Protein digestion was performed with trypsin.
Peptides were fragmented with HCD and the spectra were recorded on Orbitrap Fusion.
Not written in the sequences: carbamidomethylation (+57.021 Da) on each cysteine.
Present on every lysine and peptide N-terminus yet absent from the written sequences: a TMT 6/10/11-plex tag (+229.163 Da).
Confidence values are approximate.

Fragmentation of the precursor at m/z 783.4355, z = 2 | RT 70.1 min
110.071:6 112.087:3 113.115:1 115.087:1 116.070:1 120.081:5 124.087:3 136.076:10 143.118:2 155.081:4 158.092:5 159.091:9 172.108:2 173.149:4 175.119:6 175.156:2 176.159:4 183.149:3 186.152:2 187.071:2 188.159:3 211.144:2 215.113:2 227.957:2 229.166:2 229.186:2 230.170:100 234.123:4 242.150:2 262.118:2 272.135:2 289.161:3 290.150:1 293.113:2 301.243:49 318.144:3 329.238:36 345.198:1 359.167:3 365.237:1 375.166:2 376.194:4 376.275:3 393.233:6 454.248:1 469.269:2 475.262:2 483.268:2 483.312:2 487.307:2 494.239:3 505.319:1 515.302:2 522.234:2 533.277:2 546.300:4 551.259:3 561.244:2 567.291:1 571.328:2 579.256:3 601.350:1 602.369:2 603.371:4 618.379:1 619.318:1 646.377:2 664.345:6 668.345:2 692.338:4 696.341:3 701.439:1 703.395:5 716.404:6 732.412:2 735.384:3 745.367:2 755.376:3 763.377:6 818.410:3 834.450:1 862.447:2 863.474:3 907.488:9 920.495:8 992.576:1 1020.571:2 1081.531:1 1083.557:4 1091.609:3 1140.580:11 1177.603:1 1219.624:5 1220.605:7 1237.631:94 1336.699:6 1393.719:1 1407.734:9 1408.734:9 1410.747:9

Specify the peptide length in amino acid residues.
14 amino acid residues.

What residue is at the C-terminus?
Arginine (R)

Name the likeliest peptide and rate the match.
  VPGYGFGIAVSGGR, probability 0.99

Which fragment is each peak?
112.09 (R-NH3 immonium) | 120.08 (F immonium) | 136.08 (Y immonium) | 155.08 (int(PG)) | 158.09 (y1-NH3) | 175.12 (y1) | 215.11 (y2-NH3) | 230.17 (whole tag) | 242.15 (int(GIA)) | 262.12 (int(GFG)) | 272.14 (y3-NH3) | 289.16 (y3) | 301.24 (a1) | 318.14 (int(PGY)) | 329.24 (b1) | 359.17 (y4-NH3) | 375.17 (int(PGYG)) | 376.19 (y4) | 475.26 (y5) | 483.31 (b3) | 522.23 (int(PGYGF)) | 533.28 (y11-H2O²⁺) | 546.30 (y6) | 579.26 (int(PGYGFG)) | 618.38 (a4) | 619.32 (y13²⁺) | 646.38 (b4) | 703.40 (b5) | 716.40 (y8) | 863.47 (y9) | 907.49 (b7) | 920.50 (y10) | 992.58 (a8) | 1020.57 (b8) | 1083.56 (y11) | 1091.61 (b9) | 1140.58 (y12) | 1219.62 (y13-H2O) | 1220.61 (y13-NH3) | 1237.63 (y13)

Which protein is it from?
Polychaetoid, isoform O (pyd, A0A0B4K6Y7), residues 256 to 269; it is shared, with other genes numbering 1.

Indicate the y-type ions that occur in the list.
y1, y3, y4, y5, y6, y8, y9, y10, y11, y12 and y13.

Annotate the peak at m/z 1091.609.
m/z 1091.609 is labelled b9, which refers to the first 9 residues (VPGYGFGIA), charge 1+.

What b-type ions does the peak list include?
b1, b3, b4, b5, b7, b8 and b9.